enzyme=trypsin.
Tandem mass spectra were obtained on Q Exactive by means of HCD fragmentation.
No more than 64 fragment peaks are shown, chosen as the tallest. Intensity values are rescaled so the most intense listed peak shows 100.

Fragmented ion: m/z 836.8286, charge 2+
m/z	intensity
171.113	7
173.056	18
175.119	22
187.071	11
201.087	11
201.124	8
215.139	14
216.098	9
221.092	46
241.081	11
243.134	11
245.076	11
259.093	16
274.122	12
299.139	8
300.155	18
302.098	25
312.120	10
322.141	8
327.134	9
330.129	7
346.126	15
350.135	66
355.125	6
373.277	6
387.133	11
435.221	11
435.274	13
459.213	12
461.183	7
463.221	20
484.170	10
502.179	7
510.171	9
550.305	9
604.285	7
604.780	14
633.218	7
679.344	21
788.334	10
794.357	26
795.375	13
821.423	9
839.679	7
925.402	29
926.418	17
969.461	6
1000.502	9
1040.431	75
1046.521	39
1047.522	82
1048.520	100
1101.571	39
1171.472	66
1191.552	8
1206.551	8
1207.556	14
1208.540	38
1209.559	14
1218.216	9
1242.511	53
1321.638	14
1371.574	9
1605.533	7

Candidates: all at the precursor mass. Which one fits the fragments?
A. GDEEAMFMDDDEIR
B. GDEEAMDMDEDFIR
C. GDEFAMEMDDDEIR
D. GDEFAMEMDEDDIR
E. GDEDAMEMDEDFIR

B (GDEEAMDMDEDFIR). Matched ions (b and y): 9 for A, 14 for B, 4 for C, 4 for D and 9 for E.

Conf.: near certain, 99%
Fragment annotation:
1040.431  y8
1171.472  y9
1242.511  y10
925.402  y7
794.357  y6
302.098  b3
175.119  y1
679.344  y5
173.056  b2
435.274  y3
312.120  int(EEA-H2O)
484.170  b5-H2O
550.305  y4
1371.574  y11
633.218  b6
502.179  b5
330.129  int(EEA)